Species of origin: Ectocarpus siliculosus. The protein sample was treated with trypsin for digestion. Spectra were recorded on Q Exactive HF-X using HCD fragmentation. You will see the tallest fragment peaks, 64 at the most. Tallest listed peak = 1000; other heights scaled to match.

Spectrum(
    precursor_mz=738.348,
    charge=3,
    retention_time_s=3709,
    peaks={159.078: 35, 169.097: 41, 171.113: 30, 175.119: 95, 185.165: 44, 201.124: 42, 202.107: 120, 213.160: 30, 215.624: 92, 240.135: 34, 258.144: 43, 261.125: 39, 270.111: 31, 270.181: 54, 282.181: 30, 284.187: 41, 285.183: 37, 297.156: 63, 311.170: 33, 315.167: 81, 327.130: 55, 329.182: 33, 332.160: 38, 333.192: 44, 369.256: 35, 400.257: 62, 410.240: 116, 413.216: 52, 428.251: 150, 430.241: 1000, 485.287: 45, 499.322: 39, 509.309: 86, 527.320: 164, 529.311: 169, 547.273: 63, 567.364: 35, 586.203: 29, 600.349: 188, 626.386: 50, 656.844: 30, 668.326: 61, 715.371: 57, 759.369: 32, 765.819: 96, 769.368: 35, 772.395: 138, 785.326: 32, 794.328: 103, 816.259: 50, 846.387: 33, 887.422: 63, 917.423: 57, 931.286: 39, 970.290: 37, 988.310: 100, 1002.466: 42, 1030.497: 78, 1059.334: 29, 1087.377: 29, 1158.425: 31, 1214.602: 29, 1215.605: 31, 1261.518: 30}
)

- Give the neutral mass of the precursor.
  By the relation M = (m/z − 1.00728) × 3, M is 2212.022 Da.

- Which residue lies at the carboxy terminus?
  It is arginine (R).

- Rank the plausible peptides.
    SAVGLVVGPGDGSDDDGDAVPASR - 99%

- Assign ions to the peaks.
  175.119 y(1), 333.192 y(3), 430.241 y(4), 215.624 y(4)²⁺, 529.311 y(5), 600.349 y(6), 715.371 y(7), 772.395 y(8), 887.422 y(9), 1261.518 y(13), 765.819 y(16)²⁺, 794.328 y(17)²⁺, 159.078 b(2), 258.144 b(3), 315.167 b(4), 428.251 b(5), 527.320 b(6), 626.386 b(7), 413.216 y(4)-NH3, 785.326 y(17)-H2O²⁺, 240.135 b(3)-H2O, 297.156 b(4)-H2O, 410.240 b(5)-H2O, 509.309 b(6)-H2O, 400.257 a(5), 499.322 a(6), 169.097 PA internal, 171.113 AV internal, 185.165 LV-CO internal, 213.160 LV internal, 270.111 PGD internal, 270.181 VGL internal, 311.170 VGPG internal, 327.130 GPGD internal

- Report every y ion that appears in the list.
  y1, y3, y4, y5, y6, y7, y8, y9, y13, y16 and y17.